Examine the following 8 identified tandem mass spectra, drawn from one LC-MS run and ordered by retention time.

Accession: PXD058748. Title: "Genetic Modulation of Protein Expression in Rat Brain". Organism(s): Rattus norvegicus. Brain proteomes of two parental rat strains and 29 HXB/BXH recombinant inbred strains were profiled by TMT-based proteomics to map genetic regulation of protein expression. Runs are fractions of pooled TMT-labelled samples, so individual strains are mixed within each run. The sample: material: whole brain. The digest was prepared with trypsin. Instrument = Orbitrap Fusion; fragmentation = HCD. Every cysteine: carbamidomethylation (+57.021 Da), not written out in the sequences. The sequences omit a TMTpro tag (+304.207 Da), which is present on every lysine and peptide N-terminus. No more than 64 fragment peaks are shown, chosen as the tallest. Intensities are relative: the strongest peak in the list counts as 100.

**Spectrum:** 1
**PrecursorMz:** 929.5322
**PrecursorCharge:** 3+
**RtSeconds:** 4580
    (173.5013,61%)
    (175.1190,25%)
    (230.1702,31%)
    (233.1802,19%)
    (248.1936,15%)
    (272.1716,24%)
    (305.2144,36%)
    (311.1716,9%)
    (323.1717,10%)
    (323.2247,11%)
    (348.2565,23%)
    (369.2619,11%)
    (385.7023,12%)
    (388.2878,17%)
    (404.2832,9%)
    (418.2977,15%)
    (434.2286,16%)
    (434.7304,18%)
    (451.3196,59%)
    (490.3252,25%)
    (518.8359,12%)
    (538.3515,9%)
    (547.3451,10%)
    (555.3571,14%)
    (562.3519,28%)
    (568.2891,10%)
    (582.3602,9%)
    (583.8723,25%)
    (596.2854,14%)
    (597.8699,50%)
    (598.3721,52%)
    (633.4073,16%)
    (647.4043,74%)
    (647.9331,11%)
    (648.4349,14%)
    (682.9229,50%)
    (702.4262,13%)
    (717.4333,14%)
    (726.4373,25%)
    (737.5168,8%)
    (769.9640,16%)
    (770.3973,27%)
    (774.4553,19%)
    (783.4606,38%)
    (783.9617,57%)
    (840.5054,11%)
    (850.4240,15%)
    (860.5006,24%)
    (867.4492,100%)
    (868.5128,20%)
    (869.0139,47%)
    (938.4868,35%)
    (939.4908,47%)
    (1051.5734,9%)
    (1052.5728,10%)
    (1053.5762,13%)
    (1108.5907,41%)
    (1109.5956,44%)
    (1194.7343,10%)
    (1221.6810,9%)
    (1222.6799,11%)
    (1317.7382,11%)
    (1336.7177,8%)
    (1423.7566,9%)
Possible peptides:
  KLEGSAVASNLGIAPPQCIPR: 0.99
Precursor error: -0.8 ppm
Fragment matches:
- y1+, 175.1190
- y2+, 272.1716
- y6+, 770.3973
- y6++, 385.7023
- y7+, 867.4492
- y7++, 434.2286
- y8+, 938.4868
- y9+, 1051.5734
- y10+, 1108.5907
- y11+, 1221.6810
- b1+, 737.5168
- b1++, 369.2619
- b3++, 490.3252
- b4++, 518.8359
- b5++, 562.3519
- b6+, 1194.7343
- b6++, 597.8699
- b7++, 647.4043
- b8++, 682.9229
- b9++, 726.4373
- b10++, 783.4606
- b12++, 868.5128
- y7-NH3+, 850.4240
- b9-H2O++, 717.4333
- b10-H2O++, 774.4553
- int(PPQ), 323.1717
- int(PPQCI), 596.2854
- cleaved tag, 305.2144
- b6++ isotope, 598.3721
- b10++ isotope, 783.9617
- y9+ isotope, 1052.5728
- y10+ isotope, 1109.5956
- y11+ isotope, 1222.6799

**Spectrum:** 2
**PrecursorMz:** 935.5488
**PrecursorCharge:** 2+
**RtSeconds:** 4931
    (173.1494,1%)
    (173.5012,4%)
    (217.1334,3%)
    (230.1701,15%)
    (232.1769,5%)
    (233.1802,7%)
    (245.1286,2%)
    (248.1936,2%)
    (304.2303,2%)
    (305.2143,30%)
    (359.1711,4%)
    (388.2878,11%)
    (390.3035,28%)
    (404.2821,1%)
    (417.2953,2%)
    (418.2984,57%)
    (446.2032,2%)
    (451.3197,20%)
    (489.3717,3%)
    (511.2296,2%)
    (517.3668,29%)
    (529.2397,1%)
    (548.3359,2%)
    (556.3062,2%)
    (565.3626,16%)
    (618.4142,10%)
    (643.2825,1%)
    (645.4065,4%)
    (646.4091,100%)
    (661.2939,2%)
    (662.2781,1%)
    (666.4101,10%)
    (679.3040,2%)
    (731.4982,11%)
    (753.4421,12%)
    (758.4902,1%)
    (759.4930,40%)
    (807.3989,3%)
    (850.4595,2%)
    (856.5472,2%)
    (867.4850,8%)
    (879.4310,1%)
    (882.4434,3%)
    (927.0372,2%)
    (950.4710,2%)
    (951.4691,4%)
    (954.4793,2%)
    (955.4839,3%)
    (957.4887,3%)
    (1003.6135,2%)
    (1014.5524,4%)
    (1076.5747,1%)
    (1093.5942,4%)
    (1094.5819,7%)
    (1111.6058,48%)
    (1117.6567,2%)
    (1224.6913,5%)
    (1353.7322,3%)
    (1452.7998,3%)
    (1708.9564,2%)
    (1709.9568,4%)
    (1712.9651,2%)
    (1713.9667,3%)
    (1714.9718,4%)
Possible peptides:
  IVEIPFNSTNK: 0.99
Precursor error: -1.4 ppm
Fragment matches:
- y1+, 451.3197
- y2+, 565.3626
- y3+, 666.4101
- y4+, 753.4421
- y5+, 867.4850
- y6+, 1014.5524
- y7+, 1111.6058
- y7++, 556.3062
- y8+, 1224.6913
- y9+, 1353.7322
- y10+, 1452.7998
- b1+, 418.2984
- b2+, 517.3668
- b3+, 646.4091
- b4+, 759.4930
- b5+, 856.5472
- b6+, 1003.6135
- b7+, 1117.6567
- y2-NH3+, 548.3359
- y5-NH3+, 850.4595
- y7-H2O+, 1093.5942
- y7-NH3+, 1094.5819
- a1+, 390.3035
- a2+, 489.3717
- a3+, 618.4142
- a4+, 731.4982
- p-NH3++, 927.0372
- int(PF-CO), 217.1334
- int(PF), 245.1286
- int(PFN), 359.1711
- int(PFNS), 446.2032
- int(PFNSTN), 661.2939
- cleaved tag, 305.2143

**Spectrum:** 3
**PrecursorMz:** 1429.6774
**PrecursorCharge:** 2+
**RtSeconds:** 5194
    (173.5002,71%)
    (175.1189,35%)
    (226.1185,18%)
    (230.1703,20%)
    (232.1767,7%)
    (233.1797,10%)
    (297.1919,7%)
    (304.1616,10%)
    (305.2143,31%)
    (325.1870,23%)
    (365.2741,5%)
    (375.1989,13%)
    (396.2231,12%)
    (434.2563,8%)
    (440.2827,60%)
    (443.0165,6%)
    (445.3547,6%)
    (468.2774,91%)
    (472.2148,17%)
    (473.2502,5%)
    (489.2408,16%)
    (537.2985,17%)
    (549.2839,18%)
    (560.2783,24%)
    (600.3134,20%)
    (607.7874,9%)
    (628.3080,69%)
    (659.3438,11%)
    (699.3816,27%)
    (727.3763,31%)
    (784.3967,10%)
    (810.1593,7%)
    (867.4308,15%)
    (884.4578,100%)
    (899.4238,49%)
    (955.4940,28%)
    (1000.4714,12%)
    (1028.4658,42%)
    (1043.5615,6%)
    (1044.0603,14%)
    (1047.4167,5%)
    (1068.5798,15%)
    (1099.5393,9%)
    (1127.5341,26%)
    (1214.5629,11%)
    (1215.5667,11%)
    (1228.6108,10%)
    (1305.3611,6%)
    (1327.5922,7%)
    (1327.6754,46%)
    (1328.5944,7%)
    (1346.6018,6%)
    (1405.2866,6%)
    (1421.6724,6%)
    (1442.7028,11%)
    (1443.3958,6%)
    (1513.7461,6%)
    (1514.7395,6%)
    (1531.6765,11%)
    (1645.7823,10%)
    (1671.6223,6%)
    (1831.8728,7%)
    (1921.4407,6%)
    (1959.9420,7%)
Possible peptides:
  YCVGDEVSMADVCLAPQVANAER: 0.99
Precursor error: +1.2 ppm; Taxon: Rattus norvegicus
Fragment matches:
- y1+, 175.1189
- y2+, 304.1616
- y3+, 375.1989
- y4+, 489.2408
- y5+, 560.2783
- y6+, 659.3438
- y8+, 884.4578
- y9+, 955.4940
- y10+, 1068.5798
- y11+, 1228.6108
- y12+, 1327.6754
- y13+, 1442.7028
- y14+, 1513.7461
- b1+, 468.2774
- b2+, 628.3080
- b3+, 727.3763
- b4+, 784.3967
- b5+, 899.4238
- b6+, 1028.4658
- b7+, 1127.5341
- b8+, 1214.5629
- b11+, 1531.6765
- y4-NH3+, 472.2148
- y8-NH3+, 867.4308
- b9-H2O+, 1327.5922
- a1+, 440.2827
- a2+, 600.3134
- a3+, 699.3816
- a6+, 1000.4714
- a7+, 1099.5393
- int(PQ), 226.1185
- int(PQV), 325.1870
- int(APQV), 396.2231
- cleaved tag, 305.2143
- b8+ isotope, 1215.5667
- b9-H2O+ isotope, 1328.5944
- y14+ isotope, 1514.7395

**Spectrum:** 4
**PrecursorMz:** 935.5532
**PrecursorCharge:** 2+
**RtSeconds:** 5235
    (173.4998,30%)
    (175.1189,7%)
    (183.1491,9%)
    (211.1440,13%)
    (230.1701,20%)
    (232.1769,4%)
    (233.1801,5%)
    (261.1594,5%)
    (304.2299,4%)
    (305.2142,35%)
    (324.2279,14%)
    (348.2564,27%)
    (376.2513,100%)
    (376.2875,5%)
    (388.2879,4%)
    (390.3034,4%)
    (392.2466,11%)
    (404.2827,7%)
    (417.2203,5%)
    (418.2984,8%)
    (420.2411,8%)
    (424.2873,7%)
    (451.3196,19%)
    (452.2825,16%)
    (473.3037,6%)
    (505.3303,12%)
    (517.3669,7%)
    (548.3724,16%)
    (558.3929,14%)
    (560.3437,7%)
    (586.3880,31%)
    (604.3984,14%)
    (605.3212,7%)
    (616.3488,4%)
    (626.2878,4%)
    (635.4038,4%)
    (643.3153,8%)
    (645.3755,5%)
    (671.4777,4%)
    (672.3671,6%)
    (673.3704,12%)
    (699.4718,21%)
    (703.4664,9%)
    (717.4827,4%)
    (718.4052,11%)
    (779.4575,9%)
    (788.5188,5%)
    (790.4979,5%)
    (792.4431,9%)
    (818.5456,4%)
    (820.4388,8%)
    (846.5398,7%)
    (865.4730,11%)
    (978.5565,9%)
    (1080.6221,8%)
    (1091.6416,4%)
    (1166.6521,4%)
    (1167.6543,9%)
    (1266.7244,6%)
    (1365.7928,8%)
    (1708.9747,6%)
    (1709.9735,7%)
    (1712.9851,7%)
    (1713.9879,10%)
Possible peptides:
  DNALFLIGSSPK: 0.99
Precursor error: +3.3 ppm; Taxon: Rattus norvegicus
Fragment matches:
- y1+, 451.3196
- y2+, 548.3724
- y3+, 635.4038
- y5+, 779.4575
- b1+, 420.2411
- b3+, 605.3212
- b4+, 718.4052
- b5+, 865.4730
- b6+, 978.5565
- b7+, 1091.6416
- a1+, 392.2466
- cleaved tag, 305.2142

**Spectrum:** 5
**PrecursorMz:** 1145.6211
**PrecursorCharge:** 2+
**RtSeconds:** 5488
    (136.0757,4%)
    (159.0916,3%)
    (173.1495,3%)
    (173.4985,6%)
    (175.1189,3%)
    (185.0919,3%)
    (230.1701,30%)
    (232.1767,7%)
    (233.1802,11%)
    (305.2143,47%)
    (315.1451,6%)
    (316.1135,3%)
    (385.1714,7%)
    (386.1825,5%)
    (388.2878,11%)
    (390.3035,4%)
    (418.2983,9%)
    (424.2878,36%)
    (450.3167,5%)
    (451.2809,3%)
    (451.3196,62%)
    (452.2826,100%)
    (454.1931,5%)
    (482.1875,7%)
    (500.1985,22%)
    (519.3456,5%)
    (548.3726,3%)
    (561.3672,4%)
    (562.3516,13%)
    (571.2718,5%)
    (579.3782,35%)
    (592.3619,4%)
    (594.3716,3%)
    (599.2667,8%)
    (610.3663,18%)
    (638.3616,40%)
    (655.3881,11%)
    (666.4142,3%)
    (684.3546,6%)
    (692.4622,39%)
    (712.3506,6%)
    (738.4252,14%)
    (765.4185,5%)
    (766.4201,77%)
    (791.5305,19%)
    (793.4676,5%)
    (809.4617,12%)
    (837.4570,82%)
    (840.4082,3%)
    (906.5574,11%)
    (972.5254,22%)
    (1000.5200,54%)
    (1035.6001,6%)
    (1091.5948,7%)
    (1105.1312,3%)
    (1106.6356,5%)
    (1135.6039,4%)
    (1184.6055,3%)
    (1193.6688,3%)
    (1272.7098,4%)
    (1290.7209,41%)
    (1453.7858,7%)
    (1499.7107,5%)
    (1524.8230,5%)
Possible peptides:
  FWQAYPSAEDVLQK: 0.99
Precursor error: -0.6 ppm; Taxon: Rattus norvegicus
Fragment matches:
- y1+, 451.3196
- y2+, 579.3782
- y3+, 692.4622
- y4+, 791.5305
- y5+, 906.5574
- y6+, 1035.6001
- y7+, 1106.6356
- y8+, 1193.6688
- y9+, 1290.7209
- y10+, 1453.7858
- y11+, 1524.8230
- b1+, 452.2826
- b2+, 638.3616
- b3+, 766.4201
- b4+, 837.4570
- b5+, 1000.5200
- b7+, 1184.6055
- b10+, 1499.7107
- y2-H2O+, 561.3672
- y2-NH3+, 562.3516
- y9-H2O+, 1272.7098
- a1+, 424.2878
- a2+, 610.3663
- a3+, 738.4252
- a4+, 809.4617
- a5+, 972.5254
- int(PS), 185.0919
- int(WQ), 315.1451
- int(AED), 316.1135
- int(PSAE), 385.1714
- int(WQA), 386.1825
- int(PSAED), 500.1985
- int(PSAEDV), 599.2667
- imm. Y, 136.0757
- imm. W, 159.0916
- cleaved tag, 305.2143

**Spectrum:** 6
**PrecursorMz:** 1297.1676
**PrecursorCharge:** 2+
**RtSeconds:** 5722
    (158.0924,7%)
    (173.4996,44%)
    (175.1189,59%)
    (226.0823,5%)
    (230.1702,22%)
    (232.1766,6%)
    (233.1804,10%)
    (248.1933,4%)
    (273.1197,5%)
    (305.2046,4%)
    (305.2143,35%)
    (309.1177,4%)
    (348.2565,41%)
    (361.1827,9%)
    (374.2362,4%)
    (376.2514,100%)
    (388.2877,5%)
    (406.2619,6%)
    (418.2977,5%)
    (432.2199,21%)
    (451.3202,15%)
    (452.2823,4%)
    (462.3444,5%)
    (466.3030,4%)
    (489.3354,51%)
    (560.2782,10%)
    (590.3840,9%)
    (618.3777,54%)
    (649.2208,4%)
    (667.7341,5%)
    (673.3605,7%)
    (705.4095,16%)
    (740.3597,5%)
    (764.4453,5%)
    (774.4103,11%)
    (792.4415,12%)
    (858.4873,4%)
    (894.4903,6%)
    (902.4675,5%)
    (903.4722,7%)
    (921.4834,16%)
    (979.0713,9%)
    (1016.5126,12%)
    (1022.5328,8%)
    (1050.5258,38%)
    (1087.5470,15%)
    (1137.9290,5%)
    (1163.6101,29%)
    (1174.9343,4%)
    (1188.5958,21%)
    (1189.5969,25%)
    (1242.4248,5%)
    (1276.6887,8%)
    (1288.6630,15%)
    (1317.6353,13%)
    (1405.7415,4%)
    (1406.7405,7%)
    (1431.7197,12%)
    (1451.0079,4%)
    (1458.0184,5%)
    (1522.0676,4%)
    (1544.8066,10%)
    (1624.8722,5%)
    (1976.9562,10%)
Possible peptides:
  ALESSEELLETANQTLQAADR: 0.99
Precursor error: +0.1 ppm; Taxon: Rattus norvegicus
Fragment matches:
- y1+, 175.1189
- y3+, 361.1827
- y4+, 432.2199
- y5+, 560.2782
- y6+, 673.3605
- y7+, 774.4103
- y8+, 902.4675
- y9+, 1016.5126
- y10+, 1087.5470
- y11+, 1188.5958
- y12+, 1317.6353
- b1+, 376.2514
- b2+, 489.3354
- b3+, 618.3777
- b4+, 705.4095
- b5+, 792.4415
- b6+, 921.4834
- b7+, 1050.5258
- b8+, 1163.6101
- b9+, 1276.6887
- b10+, 1405.7415
- y1-NH3+, 158.0924
- y2-NH3+, 273.1197
- b6-H2O+, 903.4722
- a1+, 348.2565
- a3+, 590.3840
- a5+, 764.4453
- a7+, 1022.5328
- p-NH3++, 1288.6630
- cleaved tag, 305.2143
- y11+ isotope, 1189.5969
- b10+ isotope, 1406.7405

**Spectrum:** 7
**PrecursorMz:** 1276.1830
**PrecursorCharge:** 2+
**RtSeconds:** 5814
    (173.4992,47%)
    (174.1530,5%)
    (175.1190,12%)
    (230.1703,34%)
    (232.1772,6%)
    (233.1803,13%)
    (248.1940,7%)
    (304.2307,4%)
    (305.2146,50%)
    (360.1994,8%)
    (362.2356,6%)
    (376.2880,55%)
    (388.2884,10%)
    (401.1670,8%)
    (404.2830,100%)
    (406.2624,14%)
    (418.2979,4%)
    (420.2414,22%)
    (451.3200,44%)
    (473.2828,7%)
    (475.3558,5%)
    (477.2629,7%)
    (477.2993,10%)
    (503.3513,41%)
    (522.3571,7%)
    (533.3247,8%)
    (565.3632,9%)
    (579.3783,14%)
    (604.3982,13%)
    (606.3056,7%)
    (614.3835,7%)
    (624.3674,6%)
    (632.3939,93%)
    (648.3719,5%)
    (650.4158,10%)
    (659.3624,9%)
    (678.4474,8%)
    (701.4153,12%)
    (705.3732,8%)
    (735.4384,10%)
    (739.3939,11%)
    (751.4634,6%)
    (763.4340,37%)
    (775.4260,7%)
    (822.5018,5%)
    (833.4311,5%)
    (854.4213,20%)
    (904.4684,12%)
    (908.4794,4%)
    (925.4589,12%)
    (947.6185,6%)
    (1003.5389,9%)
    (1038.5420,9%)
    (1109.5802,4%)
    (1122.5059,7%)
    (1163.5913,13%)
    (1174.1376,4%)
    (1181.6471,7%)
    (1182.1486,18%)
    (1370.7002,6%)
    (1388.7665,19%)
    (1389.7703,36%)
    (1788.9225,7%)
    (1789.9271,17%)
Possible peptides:
  VVEMPSTDLPLGTTFWLGQR: 0.90
Precursor error: +1.5 ppm
Fragment matches:
- y1+, 175.1190
- y3+, 360.1994
- y4+, 473.2828
- y5+, 659.3624
- y12+, 1388.7665
- y16+, 1788.9225
- b1+, 404.2830
- b2+, 503.3513
- b3+, 632.3939
- b4+, 763.4340
- b8+, 1163.5913
- b3-H2O+, 614.3835
- a1+, 376.2880
- a2+, 475.3558
- a3+, 604.3982
- a4+, 735.4384
- int(PSTD), 401.1670
- cleaved tag, 305.2146

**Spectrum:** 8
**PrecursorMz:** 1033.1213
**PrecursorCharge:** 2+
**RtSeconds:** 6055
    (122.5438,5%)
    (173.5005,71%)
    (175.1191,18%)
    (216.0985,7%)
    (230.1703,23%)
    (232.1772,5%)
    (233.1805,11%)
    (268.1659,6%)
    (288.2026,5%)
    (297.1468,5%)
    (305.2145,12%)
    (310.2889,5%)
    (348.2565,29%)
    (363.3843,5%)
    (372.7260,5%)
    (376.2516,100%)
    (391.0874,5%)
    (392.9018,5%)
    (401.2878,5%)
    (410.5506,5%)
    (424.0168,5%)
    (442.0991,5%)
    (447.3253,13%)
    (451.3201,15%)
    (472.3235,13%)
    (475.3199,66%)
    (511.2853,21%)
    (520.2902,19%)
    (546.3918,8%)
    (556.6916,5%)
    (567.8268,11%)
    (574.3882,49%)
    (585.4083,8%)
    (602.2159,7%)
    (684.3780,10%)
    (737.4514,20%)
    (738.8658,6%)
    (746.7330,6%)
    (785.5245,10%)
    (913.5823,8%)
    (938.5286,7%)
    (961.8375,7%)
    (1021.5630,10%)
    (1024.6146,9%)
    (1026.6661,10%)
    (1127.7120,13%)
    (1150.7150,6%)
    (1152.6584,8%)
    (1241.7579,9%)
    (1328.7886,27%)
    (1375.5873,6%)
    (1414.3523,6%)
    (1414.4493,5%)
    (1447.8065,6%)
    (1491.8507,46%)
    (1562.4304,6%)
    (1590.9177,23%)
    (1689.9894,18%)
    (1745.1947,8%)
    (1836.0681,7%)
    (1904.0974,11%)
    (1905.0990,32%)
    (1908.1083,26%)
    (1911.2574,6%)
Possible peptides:
  AVVYSNTIQSIIAIIR: 0.99
Precursor error: +0.6 ppm; Taxon: Rattus norvegicus
Fragment matches:
- y1+, 175.1191
- y2+, 288.2026
- y3+, 401.2878
- y4+, 472.3235
- y5+, 585.4083
- y7+, 785.5245
- y8+, 913.5823
- y9+, 1026.6661
- y10+, 1127.7120
- y11+, 1241.7579
- y12+, 1328.7886
- y13+, 1491.8507
- y14+, 1590.9177
- y15+, 1689.9894
- b1+, 376.2516
- b2+, 475.3199
- b3+, 574.3882
- b4+, 737.4514
- b6+, 938.5286
- b8+, 1152.6584
- b7-H2O+, 1021.5630
- a1+, 348.2565
- a2+, 447.3253
- a3+, 546.3918
- p-NH3++, 1024.6146
- int(NT), 216.0985
- cleaved tag, 305.2145